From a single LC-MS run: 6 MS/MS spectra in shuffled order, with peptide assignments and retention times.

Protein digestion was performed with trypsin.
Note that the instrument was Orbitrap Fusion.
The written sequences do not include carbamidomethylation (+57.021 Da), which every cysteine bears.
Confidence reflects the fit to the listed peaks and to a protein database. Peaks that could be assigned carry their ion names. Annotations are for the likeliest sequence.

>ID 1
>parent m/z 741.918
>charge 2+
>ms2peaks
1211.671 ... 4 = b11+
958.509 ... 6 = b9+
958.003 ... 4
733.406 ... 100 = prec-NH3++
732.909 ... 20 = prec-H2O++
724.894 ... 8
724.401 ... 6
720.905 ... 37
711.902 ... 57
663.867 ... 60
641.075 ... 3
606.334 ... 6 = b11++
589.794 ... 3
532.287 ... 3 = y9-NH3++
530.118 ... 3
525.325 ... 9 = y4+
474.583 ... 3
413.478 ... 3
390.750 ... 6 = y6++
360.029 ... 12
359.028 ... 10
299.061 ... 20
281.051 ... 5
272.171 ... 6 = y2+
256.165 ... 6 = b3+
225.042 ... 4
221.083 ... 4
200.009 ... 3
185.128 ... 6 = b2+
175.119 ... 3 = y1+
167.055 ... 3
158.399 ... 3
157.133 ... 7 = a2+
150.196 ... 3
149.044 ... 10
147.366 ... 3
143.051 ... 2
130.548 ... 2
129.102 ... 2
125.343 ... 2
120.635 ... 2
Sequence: ALAFNGEVRPRPR
P(correct): 0.99
tR = 27.5 min

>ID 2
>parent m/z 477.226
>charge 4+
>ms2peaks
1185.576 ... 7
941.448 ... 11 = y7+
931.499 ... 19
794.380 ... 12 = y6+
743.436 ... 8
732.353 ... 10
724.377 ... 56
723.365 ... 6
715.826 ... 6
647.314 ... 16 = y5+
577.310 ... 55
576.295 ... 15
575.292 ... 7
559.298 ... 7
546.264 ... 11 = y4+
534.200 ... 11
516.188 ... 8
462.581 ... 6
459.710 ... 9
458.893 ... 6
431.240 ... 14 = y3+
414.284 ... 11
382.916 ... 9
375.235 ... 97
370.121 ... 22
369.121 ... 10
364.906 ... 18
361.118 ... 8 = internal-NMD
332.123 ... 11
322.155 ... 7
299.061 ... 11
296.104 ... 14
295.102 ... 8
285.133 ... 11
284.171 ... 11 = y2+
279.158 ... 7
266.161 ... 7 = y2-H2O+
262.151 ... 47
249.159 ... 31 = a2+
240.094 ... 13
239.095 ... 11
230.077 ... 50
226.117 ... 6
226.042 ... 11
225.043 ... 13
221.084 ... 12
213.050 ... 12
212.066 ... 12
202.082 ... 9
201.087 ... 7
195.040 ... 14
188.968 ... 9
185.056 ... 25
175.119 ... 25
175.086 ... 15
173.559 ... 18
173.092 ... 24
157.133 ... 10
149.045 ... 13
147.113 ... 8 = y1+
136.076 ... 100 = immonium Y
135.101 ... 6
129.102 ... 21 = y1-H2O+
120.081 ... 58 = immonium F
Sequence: YLAENMDKFFTDFHK
P(correct): 0.99
tR = 38.5 min

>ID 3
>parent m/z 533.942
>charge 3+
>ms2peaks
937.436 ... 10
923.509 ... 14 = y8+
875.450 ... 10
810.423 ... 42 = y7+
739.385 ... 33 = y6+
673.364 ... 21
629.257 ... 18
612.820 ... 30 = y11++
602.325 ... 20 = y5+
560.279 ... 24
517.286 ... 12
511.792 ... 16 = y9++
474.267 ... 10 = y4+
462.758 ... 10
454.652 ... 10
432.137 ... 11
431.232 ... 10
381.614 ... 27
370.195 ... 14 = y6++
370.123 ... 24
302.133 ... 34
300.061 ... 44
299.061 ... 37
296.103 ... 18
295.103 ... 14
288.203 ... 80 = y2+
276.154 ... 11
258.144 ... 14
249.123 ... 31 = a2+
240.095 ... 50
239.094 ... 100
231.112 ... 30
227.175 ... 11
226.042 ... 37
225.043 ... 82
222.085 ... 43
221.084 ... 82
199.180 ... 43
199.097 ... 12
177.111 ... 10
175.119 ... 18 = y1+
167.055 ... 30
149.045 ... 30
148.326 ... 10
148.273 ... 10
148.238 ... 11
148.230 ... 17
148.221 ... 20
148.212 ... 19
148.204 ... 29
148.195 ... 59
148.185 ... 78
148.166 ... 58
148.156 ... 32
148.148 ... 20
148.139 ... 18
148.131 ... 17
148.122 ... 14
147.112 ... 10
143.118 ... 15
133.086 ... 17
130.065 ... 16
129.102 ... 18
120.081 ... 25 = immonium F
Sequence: EFVSDVIAHQADLR
P(correct): 0.99
tR = 36.7 min

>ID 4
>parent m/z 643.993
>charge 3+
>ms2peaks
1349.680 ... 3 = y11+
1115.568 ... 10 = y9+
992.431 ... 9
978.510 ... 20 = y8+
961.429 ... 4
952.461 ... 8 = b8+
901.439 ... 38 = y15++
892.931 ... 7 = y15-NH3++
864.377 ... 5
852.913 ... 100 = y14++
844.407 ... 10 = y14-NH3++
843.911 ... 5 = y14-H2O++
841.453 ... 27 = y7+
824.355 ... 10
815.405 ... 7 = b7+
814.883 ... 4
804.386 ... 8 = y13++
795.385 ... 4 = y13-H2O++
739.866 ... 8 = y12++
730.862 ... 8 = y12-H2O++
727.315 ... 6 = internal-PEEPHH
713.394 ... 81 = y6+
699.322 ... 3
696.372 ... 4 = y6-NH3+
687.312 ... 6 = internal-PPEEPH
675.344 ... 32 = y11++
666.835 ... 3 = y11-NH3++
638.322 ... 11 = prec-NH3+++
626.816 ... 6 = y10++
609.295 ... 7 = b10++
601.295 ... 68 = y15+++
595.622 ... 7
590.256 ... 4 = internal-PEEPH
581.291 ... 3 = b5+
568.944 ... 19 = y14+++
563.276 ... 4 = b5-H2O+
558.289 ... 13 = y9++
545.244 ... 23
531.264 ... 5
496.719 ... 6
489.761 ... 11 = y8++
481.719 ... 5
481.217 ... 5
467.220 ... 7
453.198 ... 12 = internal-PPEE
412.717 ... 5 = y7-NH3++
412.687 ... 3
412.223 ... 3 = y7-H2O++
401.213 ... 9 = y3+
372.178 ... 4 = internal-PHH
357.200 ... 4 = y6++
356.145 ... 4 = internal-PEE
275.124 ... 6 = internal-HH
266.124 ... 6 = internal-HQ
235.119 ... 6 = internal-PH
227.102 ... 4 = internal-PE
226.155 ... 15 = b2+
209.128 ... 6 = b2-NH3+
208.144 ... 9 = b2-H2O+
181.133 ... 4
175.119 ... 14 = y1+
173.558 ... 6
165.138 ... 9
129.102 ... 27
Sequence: KPPEEPHHHQPSKPER
P(correct): 0.99
tR = 20.5 min

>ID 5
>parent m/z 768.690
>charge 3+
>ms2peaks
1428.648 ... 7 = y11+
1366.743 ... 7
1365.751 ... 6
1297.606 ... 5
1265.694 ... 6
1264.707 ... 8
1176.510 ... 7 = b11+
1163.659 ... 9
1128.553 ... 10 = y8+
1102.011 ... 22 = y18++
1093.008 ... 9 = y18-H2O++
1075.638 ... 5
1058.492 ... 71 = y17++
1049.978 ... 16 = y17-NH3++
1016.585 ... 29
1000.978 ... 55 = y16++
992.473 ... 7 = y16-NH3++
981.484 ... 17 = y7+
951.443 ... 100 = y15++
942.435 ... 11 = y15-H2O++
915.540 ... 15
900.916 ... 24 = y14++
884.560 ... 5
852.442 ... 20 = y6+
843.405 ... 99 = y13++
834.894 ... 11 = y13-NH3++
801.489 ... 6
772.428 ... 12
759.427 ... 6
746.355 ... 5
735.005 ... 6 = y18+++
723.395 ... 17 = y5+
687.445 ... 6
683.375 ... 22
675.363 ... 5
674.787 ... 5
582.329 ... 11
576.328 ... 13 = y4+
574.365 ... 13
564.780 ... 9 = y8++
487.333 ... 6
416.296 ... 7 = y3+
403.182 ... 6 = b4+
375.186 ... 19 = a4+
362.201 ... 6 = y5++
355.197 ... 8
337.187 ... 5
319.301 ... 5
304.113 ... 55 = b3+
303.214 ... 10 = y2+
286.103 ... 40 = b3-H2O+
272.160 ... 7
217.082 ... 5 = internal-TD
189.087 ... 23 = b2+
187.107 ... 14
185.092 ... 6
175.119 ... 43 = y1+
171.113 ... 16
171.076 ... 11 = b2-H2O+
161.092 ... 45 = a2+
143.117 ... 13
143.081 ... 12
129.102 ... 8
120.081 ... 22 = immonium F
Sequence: TSDVTDTRGNEFEEFCLKR
P(correct): 0.99
tR = 32.8 min

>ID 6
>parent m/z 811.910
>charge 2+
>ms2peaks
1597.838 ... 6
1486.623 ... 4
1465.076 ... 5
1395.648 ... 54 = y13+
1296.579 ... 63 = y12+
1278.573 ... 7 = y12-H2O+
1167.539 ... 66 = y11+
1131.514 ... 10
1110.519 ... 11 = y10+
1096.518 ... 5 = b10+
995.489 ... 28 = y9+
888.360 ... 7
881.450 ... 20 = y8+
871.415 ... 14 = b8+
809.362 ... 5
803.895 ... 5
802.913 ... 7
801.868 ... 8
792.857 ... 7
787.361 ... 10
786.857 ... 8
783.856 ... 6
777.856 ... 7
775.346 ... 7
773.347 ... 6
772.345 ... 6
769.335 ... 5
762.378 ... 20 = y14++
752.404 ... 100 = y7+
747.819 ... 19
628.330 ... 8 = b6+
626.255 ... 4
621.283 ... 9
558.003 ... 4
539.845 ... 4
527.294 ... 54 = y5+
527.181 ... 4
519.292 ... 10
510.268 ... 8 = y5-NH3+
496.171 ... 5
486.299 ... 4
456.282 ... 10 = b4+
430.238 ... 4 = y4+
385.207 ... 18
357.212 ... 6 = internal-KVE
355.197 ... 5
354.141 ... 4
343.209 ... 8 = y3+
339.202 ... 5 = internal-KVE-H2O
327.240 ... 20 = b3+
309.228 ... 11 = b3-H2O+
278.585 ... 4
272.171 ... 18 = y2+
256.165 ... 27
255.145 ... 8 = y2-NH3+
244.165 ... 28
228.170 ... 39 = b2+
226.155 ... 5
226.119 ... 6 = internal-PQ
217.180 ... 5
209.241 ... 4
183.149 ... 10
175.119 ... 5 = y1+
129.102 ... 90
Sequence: VKVEGDNEPQPSAPR
P(correct): 0.99
tR = 25.5 min